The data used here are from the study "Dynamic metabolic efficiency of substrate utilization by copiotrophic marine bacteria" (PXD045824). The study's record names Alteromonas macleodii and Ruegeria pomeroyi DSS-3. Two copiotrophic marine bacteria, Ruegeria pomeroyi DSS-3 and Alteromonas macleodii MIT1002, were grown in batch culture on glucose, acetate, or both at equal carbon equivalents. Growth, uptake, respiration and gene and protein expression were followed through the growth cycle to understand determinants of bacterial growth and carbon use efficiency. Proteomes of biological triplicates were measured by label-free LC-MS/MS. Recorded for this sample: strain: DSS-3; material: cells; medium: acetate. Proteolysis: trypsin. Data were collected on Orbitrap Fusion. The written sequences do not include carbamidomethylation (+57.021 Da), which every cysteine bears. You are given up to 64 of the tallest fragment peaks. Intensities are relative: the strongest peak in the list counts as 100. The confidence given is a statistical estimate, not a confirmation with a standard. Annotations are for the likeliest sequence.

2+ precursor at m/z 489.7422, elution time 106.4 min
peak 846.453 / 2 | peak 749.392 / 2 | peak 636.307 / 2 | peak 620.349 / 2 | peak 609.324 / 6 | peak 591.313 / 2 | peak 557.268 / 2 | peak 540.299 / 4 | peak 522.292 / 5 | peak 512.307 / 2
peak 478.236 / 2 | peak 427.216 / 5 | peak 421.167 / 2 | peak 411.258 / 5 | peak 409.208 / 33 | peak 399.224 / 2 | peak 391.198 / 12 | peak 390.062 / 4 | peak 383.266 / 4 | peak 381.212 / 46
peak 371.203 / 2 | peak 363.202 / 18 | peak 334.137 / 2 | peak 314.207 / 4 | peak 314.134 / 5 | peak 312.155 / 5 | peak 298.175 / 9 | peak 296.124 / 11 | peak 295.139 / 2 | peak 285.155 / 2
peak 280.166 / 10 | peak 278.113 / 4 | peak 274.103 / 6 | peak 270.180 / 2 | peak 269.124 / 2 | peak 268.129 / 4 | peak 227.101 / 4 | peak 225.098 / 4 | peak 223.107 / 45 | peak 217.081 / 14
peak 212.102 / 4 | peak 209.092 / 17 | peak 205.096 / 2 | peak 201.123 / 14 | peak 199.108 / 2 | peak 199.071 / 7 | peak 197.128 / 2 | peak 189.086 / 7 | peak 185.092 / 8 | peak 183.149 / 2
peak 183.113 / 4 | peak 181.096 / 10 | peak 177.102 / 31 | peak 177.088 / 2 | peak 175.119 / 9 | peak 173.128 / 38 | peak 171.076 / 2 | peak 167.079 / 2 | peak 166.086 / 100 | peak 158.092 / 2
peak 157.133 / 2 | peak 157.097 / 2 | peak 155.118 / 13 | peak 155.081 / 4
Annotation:
internal PS-CO: 157.097
y(1): 166.086
internal SI-CO: 173.128
internal SI-H2O: 183.113
internal PS: 185.092
internal SE-CO: 189.086
internal SE-H2O: 199.071
a(2): 199.108
internal SI: 201.123
y(2)-H2O: 205.096
b(2)-H2O: 209.092
internal SE: 217.081
y(2): 223.107
b(2): 227.101
internal SEG: 274.103
internal PSI-H2O: 280.166
b(3)-H2O: 296.124
internal PSI: 298.175
b(3): 314.134
internal SIL: 314.207
y(3)-H2O: 334.137
a(4): 399.224
b(4)-H2O: 409.208
internal PSIL: 411.258
y(4)-H2O: 421.167
b(4): 427.216
a(5): 512.307
b(5)-H2O: 522.292
b(5): 540.299
b(6)-H2O: 609.324
Best hit: EPSILSEGF
Match probability: 0.99
Mods: none; Monoisotopic mass: 977.4706 Da; Mass error: -0.7 ppm; Taxon: Ruegeria pomeroyi; Neutral mass: 977.470 Da